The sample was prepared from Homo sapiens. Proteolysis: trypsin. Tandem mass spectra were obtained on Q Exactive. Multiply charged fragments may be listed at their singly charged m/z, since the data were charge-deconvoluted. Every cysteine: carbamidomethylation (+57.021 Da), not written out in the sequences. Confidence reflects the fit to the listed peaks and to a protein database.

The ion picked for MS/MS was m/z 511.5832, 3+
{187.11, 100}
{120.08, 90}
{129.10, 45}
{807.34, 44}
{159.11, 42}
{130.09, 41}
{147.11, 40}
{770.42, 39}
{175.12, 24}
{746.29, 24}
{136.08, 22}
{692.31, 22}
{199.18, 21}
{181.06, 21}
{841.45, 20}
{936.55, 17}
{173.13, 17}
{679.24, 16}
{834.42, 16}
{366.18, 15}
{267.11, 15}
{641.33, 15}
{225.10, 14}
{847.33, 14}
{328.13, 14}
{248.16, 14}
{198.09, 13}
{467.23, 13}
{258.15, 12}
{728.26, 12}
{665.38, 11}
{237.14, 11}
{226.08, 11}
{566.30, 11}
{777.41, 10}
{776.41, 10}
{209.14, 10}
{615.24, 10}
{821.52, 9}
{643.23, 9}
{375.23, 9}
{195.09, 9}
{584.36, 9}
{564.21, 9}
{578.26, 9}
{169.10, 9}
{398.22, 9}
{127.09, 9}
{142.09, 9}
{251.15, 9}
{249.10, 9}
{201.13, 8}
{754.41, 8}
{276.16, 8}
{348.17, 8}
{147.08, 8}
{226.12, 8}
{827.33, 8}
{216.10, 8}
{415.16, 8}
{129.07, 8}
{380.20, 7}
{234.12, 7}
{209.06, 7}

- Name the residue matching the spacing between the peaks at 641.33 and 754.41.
  The step is 113.08; leucine or isoleucine (L/I) has residue mass 113.08 and matches it.

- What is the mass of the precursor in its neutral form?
  Subtract 1.00728 from the m/z and multiply the result by 3: 1531.728 Da.

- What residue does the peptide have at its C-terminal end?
  Lysine [K].

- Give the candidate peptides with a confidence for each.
  - QNFSSQSLEHVEK | 99%

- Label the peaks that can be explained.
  [(147.11, "y1"), (276.16, "y2"), (375.23, "y3"), (641.33, "y5"), (754.41, "y6"), (841.45, "y7"), (692.31, "b6"), (129.10, "y1-H2O"), (130.09, "y1-NH3"), (258.15, "y2-H2O"), (225.10, "b2-H2O"), (226.08, "b2-NH3"), (348.17, "internal EHV-H2O"), (366.18, "internal EHV"), (380.20, "internal LEH"), (467.23, "internal SLEH"), (120.08, "immonium F")]

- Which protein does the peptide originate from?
  DNA excision repair protein ERCC-6-like (ERCC6L, Q2NKX8), residues 965 to 977.

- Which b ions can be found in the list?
  b6.

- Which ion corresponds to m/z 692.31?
  It is b6 at m/z 692.31: the first 6 residues (QNFSSQ), charge 1+.